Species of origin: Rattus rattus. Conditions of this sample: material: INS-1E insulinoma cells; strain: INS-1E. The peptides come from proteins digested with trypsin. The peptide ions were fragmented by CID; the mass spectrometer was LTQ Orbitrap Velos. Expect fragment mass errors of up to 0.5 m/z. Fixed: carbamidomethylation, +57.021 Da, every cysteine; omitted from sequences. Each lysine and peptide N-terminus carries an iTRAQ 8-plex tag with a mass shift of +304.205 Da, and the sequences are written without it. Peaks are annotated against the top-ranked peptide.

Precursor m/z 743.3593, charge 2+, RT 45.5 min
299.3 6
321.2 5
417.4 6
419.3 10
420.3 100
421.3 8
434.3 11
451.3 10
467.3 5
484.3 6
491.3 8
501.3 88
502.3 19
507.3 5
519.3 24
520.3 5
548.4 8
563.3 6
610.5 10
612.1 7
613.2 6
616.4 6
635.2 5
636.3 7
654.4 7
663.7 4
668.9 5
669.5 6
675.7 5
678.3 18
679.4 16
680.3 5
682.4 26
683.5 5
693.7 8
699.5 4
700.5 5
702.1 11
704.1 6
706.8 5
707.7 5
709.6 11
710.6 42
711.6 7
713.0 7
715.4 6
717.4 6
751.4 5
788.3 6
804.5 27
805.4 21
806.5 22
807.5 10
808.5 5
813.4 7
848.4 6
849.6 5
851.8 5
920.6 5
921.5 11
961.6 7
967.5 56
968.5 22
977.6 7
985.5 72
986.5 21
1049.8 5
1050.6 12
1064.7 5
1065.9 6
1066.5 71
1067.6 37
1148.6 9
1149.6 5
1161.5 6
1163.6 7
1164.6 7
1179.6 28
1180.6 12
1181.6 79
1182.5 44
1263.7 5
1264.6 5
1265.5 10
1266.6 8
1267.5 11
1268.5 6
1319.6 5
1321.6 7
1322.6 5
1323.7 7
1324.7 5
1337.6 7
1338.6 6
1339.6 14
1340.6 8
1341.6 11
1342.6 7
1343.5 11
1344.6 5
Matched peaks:
| m/z | ion |
|---|---|
| 501.3 | y3 |
| 616.4 | y4 |
| 717.4 | y5 |
| 804.5 | y6 |
| 967.5 | y7 |
| 1066.5 | y8 |
| 420.3 | b1 |
| 519.3 | b2 |
| 682.4 | b3 |
| 985.5 | b6 |
| 1148.6 | b7 |
| 321.2 | y2-17 |
| 751.4 | b4-18 |
| 491.3 | a2 |
| 654.4 | a3 |
| 421.3 | b1 13C |
| 502.3 | y3 13C |
| 520.3 | b2 13C |
| 683.5 | b3 13C |
| 968.5 | y7 13C |
| 986.5 | b6 13C |
| 1067.6 | y8 13C |
| 1149.6 | b7 13C |
Candidate sequences:
1. DVYSTDYYR	99%
Mods: only the fixed ones
Mass error: -3.4 ppm
Share of listed intensity explained: 45%
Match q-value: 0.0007
Stretches of unproven order: Y8-R9